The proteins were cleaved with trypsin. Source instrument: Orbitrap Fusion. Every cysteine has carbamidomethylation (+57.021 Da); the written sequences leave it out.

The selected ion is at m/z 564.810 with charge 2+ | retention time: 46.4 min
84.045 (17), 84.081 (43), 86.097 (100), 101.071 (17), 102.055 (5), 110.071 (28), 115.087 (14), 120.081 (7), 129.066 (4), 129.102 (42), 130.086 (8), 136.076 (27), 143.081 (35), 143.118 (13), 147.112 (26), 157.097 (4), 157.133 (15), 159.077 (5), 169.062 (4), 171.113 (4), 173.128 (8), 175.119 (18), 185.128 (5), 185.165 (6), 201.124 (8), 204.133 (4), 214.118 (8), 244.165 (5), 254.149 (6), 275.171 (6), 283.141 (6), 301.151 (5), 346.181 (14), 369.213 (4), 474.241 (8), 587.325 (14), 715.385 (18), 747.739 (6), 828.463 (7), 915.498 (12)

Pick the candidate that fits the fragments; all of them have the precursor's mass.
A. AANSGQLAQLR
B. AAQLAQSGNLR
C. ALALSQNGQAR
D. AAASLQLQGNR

D.

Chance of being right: 99%
Fragment matches: {"84.045": "Imm-Q-NH3", "86.097": "Imm-L/I", "101.071": "Imm-Q", "115.087": "a2", "143.081": "b2", "159.077": "internal-AS", "173.128": "internal-SL-CO", "175.119": "y1", "201.124": "internal-SL", "214.118": "b3", "283.141": "b4-H2O", "301.151": "b4", "346.181": "y3", "474.241": "y4", "587.325": "y5", "715.385": "y6", "828.463": "y7", "915.498": "y8"}